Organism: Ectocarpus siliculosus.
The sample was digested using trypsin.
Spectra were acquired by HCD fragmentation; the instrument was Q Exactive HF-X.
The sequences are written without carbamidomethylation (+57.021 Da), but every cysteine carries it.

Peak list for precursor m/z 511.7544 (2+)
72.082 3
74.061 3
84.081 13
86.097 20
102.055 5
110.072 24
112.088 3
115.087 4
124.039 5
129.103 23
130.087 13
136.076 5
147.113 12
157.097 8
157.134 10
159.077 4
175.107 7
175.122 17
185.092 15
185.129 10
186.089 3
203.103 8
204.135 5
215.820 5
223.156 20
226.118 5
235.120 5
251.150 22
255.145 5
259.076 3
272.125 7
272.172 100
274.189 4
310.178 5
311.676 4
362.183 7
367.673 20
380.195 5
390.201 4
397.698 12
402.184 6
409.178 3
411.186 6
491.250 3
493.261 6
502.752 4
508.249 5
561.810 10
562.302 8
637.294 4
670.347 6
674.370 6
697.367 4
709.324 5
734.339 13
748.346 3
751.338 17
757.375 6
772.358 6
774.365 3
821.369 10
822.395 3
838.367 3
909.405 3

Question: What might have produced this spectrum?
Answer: HLEANADPR, confident, 99%

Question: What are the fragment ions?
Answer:
L/I immonium 86.097
E immonium 102.055
H immonium 110.072
R-NH3 immonium 112.088
y1 175.122
internal-AN 186.089
a2 223.156
b4++ 226.118
b2 251.150
y2-NH3 255.145
y2 272.172
b3-H2O 362.183
b3 380.195
precursor-H2O++ 502.752
b7 751.338
y7 772.358

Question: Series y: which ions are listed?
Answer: y1, y2 and y7.

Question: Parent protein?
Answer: Rab11D, RAB family GTPase (Rab11D, D8LCK0), residues 103 to 111.

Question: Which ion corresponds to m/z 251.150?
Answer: The ion b2 accounts for m/z 251.150: the first 2 residues (HL), charge 1+.

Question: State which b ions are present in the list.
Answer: b2, b3, b4 and b7.